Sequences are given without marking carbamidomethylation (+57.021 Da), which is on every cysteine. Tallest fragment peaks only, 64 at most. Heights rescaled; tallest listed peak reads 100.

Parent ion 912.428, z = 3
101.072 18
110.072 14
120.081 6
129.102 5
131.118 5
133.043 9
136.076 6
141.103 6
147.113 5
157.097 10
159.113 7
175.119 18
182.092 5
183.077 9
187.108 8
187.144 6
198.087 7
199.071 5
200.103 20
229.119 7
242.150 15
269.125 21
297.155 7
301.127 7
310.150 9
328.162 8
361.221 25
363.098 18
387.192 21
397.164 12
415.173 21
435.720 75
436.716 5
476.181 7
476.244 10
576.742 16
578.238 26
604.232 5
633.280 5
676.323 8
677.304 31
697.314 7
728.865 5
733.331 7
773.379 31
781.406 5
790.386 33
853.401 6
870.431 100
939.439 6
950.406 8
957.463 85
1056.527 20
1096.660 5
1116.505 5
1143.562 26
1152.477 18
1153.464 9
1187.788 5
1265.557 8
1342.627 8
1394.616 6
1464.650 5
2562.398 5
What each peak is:
| m/z | ion |
|---|---|
| 175.119 | y1 +R |
| 361.221 | y3 +SV |
| 476.244 | y4 +D |
| 676.323 | y6 +AE |
| 773.379 | y7 +P |
| 387.192 | y7^2 |
| 870.431 | y8 +P |
| 435.720 | y8^2 |
| 957.463 | y9 +S |
| 1056.527 | y10 +V |
| 1143.562 | y11 +S |
| 415.173 | b3 +NYH |
| 578.238 | b4 +Y |
| 677.304 | b5 +V |
| 790.386 | b6 +I |
| 950.406 | b7 +C |
| 1152.477 | b9 +SD |
| 576.742 | b9^2 |
| 1265.557 | b10 +L |
| 633.280 | b10^2 |
| 697.314 | b11^2 +Q |
| 1464.650 | b12 +A |
| 853.401 | y8-NH3 |
| 939.439 | y9-H2O |
| 397.164 | b3-H2O |
| 159.113 | int. SV-CO |
| 187.108 | int. SV |
| 200.103 | int. QA |
| 229.119 | int. DL |
| 242.150 | int. LQ |
| 301.127 | int. YH |
| 328.162 | int. QAQ |
| 363.098 | int. CSD |
| 476.181 | int. ICSD |
| 101.072 | imm. Q |
| 110.072 | imm. H |
| 133.043 | imm. C(cam) |
| 136.076 | imm. Y |
Candidates:
  NYHYVICSDLQAQSVSPPAEDSVR 99%
Modified residues: only the fixed ones | Chemical formula: C117H179N33O41S | Calculated monoisotopic mass: 2734.2657 Da | Intensity explained: 81% | Cleavages seen: 18 of 23 | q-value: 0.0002

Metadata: The analysed material came from Salmo salar. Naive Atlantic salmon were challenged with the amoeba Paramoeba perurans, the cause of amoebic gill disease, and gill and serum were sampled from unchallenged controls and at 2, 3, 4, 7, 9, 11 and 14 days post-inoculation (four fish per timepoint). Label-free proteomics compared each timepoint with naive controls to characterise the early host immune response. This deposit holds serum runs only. Protease used: trypsin. How were the spectra acquired? On Q Exactive, using HCD.